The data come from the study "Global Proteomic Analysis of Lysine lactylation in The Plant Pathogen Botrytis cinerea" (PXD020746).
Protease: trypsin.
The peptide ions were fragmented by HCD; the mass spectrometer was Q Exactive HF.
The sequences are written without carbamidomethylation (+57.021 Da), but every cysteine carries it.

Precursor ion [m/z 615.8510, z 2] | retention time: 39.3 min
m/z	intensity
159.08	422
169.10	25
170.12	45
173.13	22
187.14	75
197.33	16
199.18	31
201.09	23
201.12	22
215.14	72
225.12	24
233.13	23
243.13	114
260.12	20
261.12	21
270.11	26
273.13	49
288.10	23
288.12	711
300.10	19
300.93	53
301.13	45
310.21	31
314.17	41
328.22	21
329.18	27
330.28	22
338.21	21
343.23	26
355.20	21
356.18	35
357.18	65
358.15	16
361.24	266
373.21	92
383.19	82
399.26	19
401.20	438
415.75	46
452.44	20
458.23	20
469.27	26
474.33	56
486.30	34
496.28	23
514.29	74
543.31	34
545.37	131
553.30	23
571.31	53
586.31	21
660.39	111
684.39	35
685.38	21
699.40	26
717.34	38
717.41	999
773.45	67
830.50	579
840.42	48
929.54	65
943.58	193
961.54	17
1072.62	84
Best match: SAELIGDAIK[hydroxyisobutyryl]K
Certainty: 0.55
Next best: SAELIGDAIKK[hydroxyisobutyryl] (prob. 0.35)
Same sequence; the site is what is uncertain.
Labelled peaks for the first candidate:
b2+ 159.08
int(AE) 201.09
int(EL-CO) 215.14
int(EL-H2O) 225.12
int(EL) 243.13
a3+ 260.12
b3-H2O+ 270.11
b3+ 288.12
int(AEL) 314.17
int(IK[hydroxyisobutyryl]) 328.22
y2-H2O+ 343.23
int(IGDA) 357.18
y2+ 361.24
a4+ 373.21
b4-H2O+ 383.19
int(AIK[hydroxyisobutyryl]) 399.26
b4+ 401.20
y7++ 415.75
y3+ 474.33
b5-H2O+ 496.28
b5+ 514.29
a6+ 543.31
y4+ 545.37
b6-H2O+ 553.30
b6+ 571.31
y5+ 660.39
y6-H2O+ 699.40
y6+ 717.41
y7+ 830.50
y8+ 943.58
y9+ 1072.62